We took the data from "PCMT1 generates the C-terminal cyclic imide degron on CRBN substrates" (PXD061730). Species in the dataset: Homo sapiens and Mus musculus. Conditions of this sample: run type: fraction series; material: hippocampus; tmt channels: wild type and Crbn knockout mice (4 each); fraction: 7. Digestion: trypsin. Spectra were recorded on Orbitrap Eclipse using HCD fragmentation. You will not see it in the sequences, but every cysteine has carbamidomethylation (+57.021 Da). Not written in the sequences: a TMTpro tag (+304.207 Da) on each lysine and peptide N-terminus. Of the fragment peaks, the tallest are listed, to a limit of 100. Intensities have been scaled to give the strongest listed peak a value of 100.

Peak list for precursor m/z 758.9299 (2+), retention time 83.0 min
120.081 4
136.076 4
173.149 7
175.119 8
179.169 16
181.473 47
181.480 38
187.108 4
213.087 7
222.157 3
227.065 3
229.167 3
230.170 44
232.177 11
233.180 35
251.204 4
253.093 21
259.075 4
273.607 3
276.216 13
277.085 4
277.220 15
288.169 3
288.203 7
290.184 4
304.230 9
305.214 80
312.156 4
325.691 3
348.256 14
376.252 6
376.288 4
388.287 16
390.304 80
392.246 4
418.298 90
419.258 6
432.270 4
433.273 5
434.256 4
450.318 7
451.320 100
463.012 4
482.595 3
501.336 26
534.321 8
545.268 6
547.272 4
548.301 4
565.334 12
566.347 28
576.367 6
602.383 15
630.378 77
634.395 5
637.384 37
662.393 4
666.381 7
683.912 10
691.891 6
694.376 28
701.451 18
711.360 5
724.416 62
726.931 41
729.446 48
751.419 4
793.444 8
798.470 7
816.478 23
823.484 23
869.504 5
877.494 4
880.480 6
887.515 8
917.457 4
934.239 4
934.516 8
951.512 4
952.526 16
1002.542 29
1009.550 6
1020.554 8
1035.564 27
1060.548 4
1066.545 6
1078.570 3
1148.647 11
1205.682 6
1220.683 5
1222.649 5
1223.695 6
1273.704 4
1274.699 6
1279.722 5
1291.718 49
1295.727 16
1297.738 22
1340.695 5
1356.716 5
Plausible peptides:
1) LM[Oxidation]EVSADK | 0.99
Modified residues: oxidation on M2
Chemical formula: C53[13C]14H115N11[15N]4O21S
Calculated monoisotopic mass: 1515.8464 Da
Precursor error: -0.7 ppm
Intensity explained: 56%
Bond coverage: 7 of 7
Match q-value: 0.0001
Protein match: Lupus La protein homolog (Ssb, P32067)
Taxon: Mus musculus
Precursor neutral mass: 1515.845 Da
Peaks accounted for: 451.320 (y1), 566.347 (y2), 637.384 (y3), 724.416 (y4), 823.484 (y5), 952.526 (y6), 418.298 (b1), 565.334 (b2), 694.376 (b3), 793.444 (b4), 880.480 (b5), 951.512 (b6), 1066.545 (b7), 934.516 (y6-H2O), 1035.564 (y7-CH4SO), 501.336 (b2-CH4SO), 630.378 (b3-CH4SO), 729.446 (b4-CH4SO), 816.478 (b5-CH4SO), 887.515 (b6-CH4SO), 1002.542 (b7-CH4SO), 390.304 (a1), 666.381 (a3), 726.931 (parent-CH4SO²⁺), 305.214 (tag ion)